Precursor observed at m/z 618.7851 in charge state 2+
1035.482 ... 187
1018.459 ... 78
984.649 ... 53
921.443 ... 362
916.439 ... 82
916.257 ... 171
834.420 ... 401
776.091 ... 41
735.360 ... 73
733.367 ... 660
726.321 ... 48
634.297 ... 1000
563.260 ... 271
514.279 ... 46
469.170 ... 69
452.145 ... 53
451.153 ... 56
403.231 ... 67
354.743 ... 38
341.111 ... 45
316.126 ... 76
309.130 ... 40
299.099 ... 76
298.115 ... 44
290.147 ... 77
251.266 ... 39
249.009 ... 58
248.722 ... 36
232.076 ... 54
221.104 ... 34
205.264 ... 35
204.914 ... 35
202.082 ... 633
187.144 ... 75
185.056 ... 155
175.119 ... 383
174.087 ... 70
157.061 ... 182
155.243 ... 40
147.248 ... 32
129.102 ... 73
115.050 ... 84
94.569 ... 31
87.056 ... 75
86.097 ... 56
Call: SNNSTVAC(cam)IDR
Confidence in the match: 99%
Could also be: nothing close
Modifications: carbamidomethylation on C8; Molecular formula: C47H81N17O20S; Calculated monoisotopic mass: 1235.5564 Da; Backbone bonds with an ion: 9 of 10; Protein: Epidermal growth factor receptor (EGFR, P00533); Position in protein: 1042-1052; Neutral mass: 1235.556 Da; Order not fixed by the main ion series: S1-N2
Fragment annotation: 175.119 y1, 290.147 y2, 403.231 y3, 563.260 y4, 634.297 y5, 733.367 y6, 834.420 y7, 921.443 y8, 1035.482 y9, 202.082 b2, 316.126 b3, 1018.459 y9-17, 185.056 b2-17, 298.115 b3-18, 299.099 b3-17, 174.087 a2, 232.076 int(AC(cam)), 86.097 imm(L/I), 87.056 imm(N)

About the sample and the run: Material from Homo sapiens was analysed. Experimental condition: material: cells; treatment: EGF; extract: EGFR immunoprecipitate; method: AP-MS, Q Exactive. Ion dissociation was performed by HCD.